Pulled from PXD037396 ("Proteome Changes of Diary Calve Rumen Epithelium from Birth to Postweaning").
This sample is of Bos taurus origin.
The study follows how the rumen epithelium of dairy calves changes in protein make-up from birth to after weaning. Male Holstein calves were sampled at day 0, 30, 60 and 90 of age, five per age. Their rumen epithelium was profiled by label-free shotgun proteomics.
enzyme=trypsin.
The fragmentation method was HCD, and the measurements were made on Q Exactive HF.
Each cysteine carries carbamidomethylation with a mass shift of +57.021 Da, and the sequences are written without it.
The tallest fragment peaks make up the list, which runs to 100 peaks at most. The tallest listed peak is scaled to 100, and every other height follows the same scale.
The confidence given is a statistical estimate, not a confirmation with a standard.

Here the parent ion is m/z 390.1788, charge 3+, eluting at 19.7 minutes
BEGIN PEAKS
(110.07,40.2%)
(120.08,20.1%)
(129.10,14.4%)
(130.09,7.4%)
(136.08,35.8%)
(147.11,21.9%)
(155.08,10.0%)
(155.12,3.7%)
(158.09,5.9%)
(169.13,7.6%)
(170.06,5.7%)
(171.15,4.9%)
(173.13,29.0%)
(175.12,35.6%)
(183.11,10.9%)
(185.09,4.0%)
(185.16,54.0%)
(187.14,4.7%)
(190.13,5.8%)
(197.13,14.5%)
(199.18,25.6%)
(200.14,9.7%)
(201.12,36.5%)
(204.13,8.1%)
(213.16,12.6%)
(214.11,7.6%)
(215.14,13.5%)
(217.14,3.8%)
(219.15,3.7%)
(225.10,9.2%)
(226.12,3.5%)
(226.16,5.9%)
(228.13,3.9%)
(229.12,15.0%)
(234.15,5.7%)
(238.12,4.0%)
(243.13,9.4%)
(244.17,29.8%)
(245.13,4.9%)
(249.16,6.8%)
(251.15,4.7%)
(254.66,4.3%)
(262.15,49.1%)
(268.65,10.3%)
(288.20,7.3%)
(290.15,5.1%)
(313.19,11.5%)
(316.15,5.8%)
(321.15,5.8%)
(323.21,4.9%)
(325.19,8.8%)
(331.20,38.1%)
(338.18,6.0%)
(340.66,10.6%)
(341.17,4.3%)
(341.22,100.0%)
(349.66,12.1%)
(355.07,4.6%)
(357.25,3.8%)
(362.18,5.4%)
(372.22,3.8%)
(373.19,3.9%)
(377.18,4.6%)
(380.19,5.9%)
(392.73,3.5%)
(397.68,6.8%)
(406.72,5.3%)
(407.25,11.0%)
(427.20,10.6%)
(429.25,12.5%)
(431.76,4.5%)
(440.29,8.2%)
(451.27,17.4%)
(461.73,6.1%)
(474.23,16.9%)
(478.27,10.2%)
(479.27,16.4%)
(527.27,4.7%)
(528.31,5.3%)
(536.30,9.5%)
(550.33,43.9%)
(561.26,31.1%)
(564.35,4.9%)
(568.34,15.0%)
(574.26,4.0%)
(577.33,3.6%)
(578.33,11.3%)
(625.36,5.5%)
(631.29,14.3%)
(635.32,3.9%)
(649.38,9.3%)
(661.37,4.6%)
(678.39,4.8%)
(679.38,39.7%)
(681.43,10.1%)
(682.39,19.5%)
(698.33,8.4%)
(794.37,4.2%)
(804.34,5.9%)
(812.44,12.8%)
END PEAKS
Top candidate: M(ox)NLYGFHDR
Confidence in the match: near certain, 98%
PTMs: oxidation on M1
Formula: C51H73N15O15S
Monoisotopic mass: 1167.5131 Da
Measured neutral mass: 1167.515 Da
Order not shown by the fragments: M1-L3
Matched peaks: 110.07 [imm(H)] | 136.08 [imm(Y)] | 175.12 [y1] | 120.08 [imm(F)] | 631.29 [y5] | 427.20 [y3] | 214.11 [y3^2] | 397.68 [y6^2] | 158.09 [y1-NH3] | 316.15 [y5^2] | 290.15 [y2] | 794.37 [y6] | 574.26 [y4]
Probably co-isolated: RIHELYLPK/3 at m/z 390.23, with 147.11 [y1] | 244.17 [y2] | 357.25 [y3] | 407.25 [b3] | 536.30 [b4] | 649.38 [b5] | 812.44 [b6]